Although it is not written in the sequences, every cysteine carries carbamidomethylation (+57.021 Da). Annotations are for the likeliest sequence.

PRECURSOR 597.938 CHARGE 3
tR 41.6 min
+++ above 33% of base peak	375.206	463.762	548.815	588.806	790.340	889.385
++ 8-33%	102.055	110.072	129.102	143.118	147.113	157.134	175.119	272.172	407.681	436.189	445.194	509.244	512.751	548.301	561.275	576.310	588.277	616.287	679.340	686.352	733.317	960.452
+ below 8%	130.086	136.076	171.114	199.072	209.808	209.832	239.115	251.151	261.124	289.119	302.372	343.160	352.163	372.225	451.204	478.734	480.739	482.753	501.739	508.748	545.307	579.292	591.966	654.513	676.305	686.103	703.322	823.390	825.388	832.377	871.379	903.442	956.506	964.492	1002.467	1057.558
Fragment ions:
790.340: y8
889.385: b9
375.206: y3
129.102: y1-H2O
445.194: b9²⁺
147.113: y1
733.317: y7
436.189: b9-H2O²⁺
960.452: y10
561.275: y5
102.055: imm(E)
407.681: b8-H2O²⁺
616.287: b6
501.739: b10²⁺
343.160: b7-H2O²⁺
261.124: y2-NH3
352.163: b7²⁺
703.322: b7
676.305: y6
1002.467: b10
130.086: y1-NH3
825.388: b9-CH4SO
871.379: b9-H2O
Leading candidate: RPASM(ox)GSEGLGGDADPMK
Conf.: firm, 99%
Not ruled out: n/a
Modifications: oxidation on M5
Calculated mass: 1790.7927 Da
Explained intensity: 41%
Bond coverage: 10 of 17
Organism: Homo sapiens
Observed mass: 1790.792 Da

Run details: The sample is from Homo sapiens. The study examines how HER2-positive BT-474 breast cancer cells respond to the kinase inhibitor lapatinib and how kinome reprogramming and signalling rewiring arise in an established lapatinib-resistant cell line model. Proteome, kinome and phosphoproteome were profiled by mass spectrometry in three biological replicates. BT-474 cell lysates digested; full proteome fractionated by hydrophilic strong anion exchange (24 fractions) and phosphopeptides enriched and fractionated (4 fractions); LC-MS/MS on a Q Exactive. Sample details: material: cultured breast cancer cells; fraction: 01. Protease used: trypsin. Fragmentation mode: HCD.